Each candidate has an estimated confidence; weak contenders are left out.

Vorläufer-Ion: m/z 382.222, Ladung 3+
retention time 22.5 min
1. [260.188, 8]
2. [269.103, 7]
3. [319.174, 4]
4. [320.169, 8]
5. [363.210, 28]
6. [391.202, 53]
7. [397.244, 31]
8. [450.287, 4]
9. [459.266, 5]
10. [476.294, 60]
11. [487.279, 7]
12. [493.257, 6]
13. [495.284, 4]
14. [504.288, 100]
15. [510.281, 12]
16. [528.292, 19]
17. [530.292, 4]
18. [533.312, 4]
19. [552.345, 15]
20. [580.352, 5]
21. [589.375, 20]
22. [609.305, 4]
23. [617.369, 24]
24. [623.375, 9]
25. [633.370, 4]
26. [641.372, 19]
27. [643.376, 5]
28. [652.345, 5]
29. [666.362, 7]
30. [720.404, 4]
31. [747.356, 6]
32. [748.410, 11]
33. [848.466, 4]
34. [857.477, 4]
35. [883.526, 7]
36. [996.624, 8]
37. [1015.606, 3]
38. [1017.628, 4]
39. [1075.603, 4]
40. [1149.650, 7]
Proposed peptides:
- RYALIMHKL: firm, 99%
PTMs: none
Molecular formula: C53H89N15O11S
Theoretical neutral mass: 1143.6587 Da
Cleavages seen: 6 of 8
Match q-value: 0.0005
From protein: Zinc finger and BTB domain-containing protein 11 (ZBTB11, O95625)
Position in protein: 581-589
Taxon: Homo sapiens
Order not fixed by the main ion series: R1-Y2, K8-L9
Peaks accounted for:
mz,ion
260.188,y2
397.244,y3
528.292,y4
641.372,y5
320.169,b2
391.202,b3
504.288,b4
617.369,b5
748.410,b6
510.281,y4-H2O
363.210,a3
476.294,a4
589.375,a5
720.404,a6
269.103,int MH

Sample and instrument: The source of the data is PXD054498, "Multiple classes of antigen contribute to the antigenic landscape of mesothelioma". The sample material stems from Homo sapiens. Sample details: material: pleural effusion cells; clinical group: epithelioid malignant pleural mesothelioma; extract: HLA class I peptides (W6/32 immunoprecipitation). The peptides under study were measured in the absence of a protease digestion step. The spectra were recorded on Bruker Daltonics timsTOF series.